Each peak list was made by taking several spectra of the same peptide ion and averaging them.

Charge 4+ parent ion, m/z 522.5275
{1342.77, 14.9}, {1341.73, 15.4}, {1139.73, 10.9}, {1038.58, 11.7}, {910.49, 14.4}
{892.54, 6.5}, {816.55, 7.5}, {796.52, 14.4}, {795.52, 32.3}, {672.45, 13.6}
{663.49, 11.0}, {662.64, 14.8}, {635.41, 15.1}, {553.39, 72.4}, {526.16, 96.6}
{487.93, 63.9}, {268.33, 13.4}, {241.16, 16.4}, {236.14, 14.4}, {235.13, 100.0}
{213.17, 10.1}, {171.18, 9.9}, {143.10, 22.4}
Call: N(deam)GLLLPHTTTDQELQHLR [more likely than not]; else NGLLLPHTTTDQ(deam)ELQHLR [less likely]; else NGLLLPHTTTDQELQ(deam)HLR [less likely]
Peak identities (top candidate):
mz,ion
213.17,y3++
553.39,y4
795.52,y6
1038.58,y8
1139.73,y9
1341.73,y11
526.16,y13+++
662.64,y11-H2O++
892.54,y15-H2O++
268.33,b3-H2O or y4-H2O++
796.52,y6 13C
1342.77,y11 13C

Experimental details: Sample origin: Zea mays. Fragmentation type: HCD. Fragments were measured at unit resolution, so match them within 0.5 m/z.